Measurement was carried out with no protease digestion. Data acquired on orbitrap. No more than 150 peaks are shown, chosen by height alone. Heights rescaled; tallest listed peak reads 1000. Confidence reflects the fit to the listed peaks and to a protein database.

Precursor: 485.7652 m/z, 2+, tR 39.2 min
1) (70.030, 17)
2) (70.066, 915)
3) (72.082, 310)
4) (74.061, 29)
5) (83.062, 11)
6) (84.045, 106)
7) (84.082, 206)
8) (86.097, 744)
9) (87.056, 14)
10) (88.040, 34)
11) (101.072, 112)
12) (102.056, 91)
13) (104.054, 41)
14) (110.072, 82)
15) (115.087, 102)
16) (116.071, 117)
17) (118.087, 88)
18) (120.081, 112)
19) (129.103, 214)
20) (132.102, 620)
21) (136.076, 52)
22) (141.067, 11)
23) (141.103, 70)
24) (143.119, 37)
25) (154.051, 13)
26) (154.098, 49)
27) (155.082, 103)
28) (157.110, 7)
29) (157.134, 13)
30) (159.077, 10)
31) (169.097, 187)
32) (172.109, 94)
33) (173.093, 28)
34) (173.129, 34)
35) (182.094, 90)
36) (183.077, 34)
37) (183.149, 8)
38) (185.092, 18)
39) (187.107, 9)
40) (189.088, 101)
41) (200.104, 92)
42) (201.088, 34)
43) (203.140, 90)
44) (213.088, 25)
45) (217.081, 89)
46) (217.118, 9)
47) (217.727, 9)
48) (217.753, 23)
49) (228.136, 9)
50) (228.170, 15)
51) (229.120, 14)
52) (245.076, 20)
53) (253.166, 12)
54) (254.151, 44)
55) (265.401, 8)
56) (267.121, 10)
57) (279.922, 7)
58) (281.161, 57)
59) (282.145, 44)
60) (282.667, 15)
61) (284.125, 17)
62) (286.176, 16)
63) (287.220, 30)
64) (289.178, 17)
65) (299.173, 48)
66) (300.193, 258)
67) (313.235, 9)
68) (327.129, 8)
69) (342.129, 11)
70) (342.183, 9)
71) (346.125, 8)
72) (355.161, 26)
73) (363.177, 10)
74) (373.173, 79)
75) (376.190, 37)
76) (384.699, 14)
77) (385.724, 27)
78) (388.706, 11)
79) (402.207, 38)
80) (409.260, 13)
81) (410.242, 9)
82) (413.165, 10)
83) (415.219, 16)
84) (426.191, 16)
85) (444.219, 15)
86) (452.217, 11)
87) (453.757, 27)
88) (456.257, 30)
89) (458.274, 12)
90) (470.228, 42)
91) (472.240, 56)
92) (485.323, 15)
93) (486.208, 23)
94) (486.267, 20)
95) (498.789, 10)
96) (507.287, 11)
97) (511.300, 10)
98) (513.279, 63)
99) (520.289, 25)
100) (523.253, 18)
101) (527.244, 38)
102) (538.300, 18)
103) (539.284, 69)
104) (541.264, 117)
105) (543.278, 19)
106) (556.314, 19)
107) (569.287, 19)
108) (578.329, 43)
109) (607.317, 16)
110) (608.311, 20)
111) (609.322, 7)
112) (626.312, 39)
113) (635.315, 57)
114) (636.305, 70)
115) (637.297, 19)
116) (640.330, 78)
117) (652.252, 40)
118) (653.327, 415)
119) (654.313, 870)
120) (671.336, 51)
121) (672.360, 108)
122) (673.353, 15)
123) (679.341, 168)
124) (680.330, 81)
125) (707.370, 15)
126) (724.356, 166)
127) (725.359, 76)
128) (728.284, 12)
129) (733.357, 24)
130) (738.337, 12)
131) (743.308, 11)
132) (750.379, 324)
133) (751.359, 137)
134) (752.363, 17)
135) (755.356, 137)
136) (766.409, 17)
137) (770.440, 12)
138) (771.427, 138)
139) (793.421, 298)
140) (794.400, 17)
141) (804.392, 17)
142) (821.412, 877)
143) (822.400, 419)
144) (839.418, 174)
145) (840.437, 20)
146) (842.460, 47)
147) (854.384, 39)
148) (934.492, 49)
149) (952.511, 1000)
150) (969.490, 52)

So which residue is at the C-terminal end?
Leucine or isoleucine (L/I)

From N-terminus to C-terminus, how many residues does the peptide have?
Residue count: 9.

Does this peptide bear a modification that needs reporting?
Negative.

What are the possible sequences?
QAVKEDPAL (prob. 99%)

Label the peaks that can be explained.
y1 132.102 | y2 203.140 | y3 300.193 | y4 415.219 | y6 672.360 | y7 771.427 | y8 842.460 | b2 200.104 | b3 299.173 | b5 556.314 | b6 671.336 | b7++ 384.699 | b8 839.418 | b2-H2O 182.094 | b2-NH3 183.077 | b3-H2O 281.161 | b3-NH3 282.145 | b4-H2O 409.260 | b4-NH3 410.242 | b5-H2O 538.300 | b5-NH3 539.284 | b6-H2O 653.327 | b6-NH3 654.313 | b7-H2O 750.379 | b7-NH3 751.359 | b7-NH3++ 376.190 | b8-H2O 821.412 | b8-NH3 822.400 | a1 101.072 | a2 172.109 | PA-CO internal 141.103 | PA internal 169.097 | DP-CO internal 185.092 | DP internal 213.088 | ED-CO internal 217.081 | VK internal 228.170 | ED internal 245.076 | DPA internal 284.125 | EDP internal 342.129 | KED-H2O internal 355.161 | KED internal 373.173 | EDPA internal 413.165 | KEDP internal 470.228 | VKED internal 472.240 | Imm-P 70.066 | Imm-V 72.082 | Imm-E-H2O 84.045 | Imm-K-NH3 84.082 | Imm-L/I 86.097 | Imm-D 88.040 | Imm-E 102.056 | b7-NH3 isotope 752.363

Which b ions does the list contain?
b2, b3, b5, b6, b7 and b8.

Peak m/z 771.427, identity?
The m/z 771.427 peak is y7, meaning the last 7 residues (VKEDPAL), charge 1+.

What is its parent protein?
Microtubule-associated serine/threonine-protein kinase 2 (MAST2, Q6P0Q8), residues 1733 to 1741.